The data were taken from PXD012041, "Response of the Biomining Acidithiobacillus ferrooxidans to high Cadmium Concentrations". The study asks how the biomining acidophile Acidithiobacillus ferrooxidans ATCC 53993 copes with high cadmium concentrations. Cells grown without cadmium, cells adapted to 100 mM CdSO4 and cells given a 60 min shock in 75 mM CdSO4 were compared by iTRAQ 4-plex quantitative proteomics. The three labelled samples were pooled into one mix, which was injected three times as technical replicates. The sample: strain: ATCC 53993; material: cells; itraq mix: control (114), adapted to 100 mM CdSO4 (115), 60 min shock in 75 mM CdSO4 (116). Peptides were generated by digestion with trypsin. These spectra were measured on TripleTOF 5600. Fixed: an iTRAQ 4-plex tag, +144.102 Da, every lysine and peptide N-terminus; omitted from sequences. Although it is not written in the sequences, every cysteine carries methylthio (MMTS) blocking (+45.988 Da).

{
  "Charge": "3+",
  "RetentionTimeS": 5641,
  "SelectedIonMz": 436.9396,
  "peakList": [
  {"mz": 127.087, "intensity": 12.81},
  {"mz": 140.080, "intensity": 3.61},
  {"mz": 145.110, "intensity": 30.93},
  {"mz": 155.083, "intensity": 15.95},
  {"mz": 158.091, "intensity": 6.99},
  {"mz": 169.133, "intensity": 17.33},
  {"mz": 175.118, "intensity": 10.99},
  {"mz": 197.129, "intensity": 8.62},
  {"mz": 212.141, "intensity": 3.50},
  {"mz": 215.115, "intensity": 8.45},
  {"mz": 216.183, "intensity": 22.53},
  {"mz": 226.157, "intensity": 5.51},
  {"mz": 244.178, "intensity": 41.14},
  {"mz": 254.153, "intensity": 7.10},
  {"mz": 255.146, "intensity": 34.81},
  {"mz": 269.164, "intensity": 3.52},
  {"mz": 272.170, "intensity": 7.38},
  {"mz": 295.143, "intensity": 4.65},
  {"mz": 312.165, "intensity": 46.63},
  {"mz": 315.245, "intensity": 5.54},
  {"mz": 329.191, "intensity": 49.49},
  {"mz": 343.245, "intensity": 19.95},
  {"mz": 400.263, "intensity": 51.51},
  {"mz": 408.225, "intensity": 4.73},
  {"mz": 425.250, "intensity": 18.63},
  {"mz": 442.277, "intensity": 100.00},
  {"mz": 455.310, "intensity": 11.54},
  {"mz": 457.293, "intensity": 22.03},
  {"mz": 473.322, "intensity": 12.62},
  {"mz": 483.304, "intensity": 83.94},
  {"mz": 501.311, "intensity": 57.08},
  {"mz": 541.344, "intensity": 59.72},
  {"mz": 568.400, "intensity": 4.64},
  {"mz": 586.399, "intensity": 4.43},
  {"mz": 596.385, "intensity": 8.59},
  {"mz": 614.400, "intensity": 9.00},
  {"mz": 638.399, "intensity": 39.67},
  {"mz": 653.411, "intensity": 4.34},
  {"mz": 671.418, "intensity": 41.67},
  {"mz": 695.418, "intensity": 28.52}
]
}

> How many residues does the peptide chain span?
Its length is 12 residues.

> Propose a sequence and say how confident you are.
VVGTLGPVLGPR (99%)

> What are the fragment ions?
- 127.087: internal-GP-CO
- 145.110: whole tag
- 155.083: internal-GP
- 158.091: y1-NH3
- 169.133: internal-PV-CO
- 175.118: y1
- 197.129: internal-PV
- 216.183: a1
- 244.178: b1
- 255.146: y2-NH3
- 272.170: y2
- 312.165: y3-NH3
- 315.245: a2
- 329.191: y3
- 343.245: b2
- 400.263: b3
- 425.250: y4-NH3
- 442.277: y4
- 473.322: a4
- 483.304: b4-H2O
- 501.311: b4
- 541.344: y5
- 586.399: a5
- 596.385: b5-H2O
- 614.400: b5
- 638.399: y6
- 653.411: b6-H2O
- 671.418: b6
- 695.418: y7

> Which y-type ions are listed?
y1, y2, y3, y4, y5, y6 and y7.

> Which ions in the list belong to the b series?
b1, b2, b3, b4, b5 and b6.

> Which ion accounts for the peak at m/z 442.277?
The peak at m/z 442.277 is the ion y4, which here means the last 4 residues (LGPR), charge 1+.